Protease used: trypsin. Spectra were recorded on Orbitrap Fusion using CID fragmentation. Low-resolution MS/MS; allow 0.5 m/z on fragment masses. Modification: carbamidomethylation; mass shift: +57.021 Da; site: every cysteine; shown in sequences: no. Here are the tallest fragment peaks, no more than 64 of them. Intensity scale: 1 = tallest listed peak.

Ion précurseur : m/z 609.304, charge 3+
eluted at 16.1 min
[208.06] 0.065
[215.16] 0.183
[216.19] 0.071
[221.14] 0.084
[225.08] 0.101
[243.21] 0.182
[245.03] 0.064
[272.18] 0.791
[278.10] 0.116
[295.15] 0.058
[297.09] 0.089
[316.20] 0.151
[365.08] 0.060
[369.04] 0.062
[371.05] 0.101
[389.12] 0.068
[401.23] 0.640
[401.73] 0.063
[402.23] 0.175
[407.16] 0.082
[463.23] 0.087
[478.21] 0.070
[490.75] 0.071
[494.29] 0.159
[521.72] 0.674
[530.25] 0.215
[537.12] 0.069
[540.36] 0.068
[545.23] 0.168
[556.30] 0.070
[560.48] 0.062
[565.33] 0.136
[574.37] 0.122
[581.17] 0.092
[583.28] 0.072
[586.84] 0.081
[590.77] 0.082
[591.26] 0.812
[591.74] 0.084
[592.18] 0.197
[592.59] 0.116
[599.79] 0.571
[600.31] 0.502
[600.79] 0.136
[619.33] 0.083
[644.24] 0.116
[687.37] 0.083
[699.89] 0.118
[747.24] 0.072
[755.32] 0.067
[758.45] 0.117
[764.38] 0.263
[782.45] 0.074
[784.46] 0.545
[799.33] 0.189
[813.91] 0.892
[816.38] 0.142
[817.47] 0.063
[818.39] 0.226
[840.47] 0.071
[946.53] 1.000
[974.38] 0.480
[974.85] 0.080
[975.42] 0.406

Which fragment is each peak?
y8²⁺ at 478.21, y9²⁺ at 521.72, b10²⁺ at 540.36, b5 at 556.30, y5 at 619.33, y12²⁺ at 699.89, y6 at 747.24, y13-H2O²⁺ at 755.32, y13²⁺ at 764.38, b7 at 784.46, y14²⁺ at 813.91, y7 at 818.39, b15²⁺ at 840.47

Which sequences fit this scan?
AKVEQLDSHAQSQQEK
Confidence in the match: 0.99

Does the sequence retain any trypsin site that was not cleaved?
1; cleavage was missed after K2.

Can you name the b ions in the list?
b5, b7, b10 and b15.

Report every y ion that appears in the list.
y5, y6, y7, y8, y9, y12, y13 and y14.